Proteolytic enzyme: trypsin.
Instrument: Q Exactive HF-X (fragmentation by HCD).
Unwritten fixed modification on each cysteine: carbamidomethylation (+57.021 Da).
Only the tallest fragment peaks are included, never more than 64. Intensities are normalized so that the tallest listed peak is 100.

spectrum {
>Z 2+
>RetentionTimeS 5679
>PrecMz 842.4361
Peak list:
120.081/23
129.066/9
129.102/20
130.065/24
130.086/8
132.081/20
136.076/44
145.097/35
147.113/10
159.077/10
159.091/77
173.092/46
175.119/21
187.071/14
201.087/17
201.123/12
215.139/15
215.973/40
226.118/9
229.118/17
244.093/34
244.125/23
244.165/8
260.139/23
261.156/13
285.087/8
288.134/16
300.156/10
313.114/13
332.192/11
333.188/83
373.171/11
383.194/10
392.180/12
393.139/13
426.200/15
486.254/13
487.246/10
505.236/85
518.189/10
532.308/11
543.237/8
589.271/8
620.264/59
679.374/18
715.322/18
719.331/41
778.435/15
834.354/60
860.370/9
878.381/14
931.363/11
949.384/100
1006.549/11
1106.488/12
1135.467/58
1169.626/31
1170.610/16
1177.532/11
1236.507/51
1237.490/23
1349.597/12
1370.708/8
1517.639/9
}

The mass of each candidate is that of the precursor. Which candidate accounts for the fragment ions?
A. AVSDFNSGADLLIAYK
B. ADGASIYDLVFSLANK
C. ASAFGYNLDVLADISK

(B)
Matching b and y ions: 2 for A, 10 for B and 2 for C.

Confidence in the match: 0.99
Ions assigned:
ion	m/z
imm(F)	120.081
y1-H2O	129.102
y1-NH3	130.086
imm(Y)	136.076
y1	147.113
a2	159.077
b2	187.071
b3	244.093
y2-NH3	244.125
y2	261.156
y3	332.192
y5	532.308
y6	679.374
y7	778.435
y9	1006.549
y10	1169.626